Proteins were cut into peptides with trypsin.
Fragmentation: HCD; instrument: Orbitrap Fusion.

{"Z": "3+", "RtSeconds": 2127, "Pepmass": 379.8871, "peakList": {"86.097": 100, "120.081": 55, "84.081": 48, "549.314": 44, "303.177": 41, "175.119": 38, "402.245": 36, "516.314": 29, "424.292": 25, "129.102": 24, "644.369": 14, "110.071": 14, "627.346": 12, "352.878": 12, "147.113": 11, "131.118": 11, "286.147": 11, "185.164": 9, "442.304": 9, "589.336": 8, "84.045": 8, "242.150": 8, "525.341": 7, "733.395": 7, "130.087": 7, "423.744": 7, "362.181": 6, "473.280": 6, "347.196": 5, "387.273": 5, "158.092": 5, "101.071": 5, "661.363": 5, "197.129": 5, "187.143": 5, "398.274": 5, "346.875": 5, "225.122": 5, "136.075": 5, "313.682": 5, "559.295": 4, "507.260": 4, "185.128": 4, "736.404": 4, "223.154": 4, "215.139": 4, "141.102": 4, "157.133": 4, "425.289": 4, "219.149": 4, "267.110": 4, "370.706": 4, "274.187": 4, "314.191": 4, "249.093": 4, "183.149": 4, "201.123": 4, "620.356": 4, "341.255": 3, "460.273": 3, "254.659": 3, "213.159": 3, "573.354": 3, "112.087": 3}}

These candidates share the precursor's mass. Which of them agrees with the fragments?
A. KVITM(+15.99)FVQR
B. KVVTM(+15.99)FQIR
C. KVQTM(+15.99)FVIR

Choice A (KVITM(+15.99)FVQR).

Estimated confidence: confident
Labelled peaks:
m/z 175.119: y(1)
m/z 303.177: y(2)
m/z 402.245: y(3)
m/z 549.314: y(4)
m/z 341.255: b(3)
m/z 442.304: b(4)
m/z 589.336: b(5)
m/z 736.404: b(6)
m/z 158.092: y(1)-NH3
m/z 286.147: y(2)-NH3
m/z 733.395: y(6)-CH4SO
m/z 424.292: b(4)-H2O
m/z 525.341: b(5)-CH4SO
m/z 185.164: int VI-CO
m/z 187.143: int IT-CO
m/z 197.129: int IT-H2O
m/z 213.159: int VI
m/z 215.139: int IT
m/z 84.045: imm Q-NH3
m/z 84.081: imm K-NH3
m/z 86.097: imm L/I
m/z 101.071: imm Q
m/z 112.087: imm R-NH3
m/z 120.081: imm F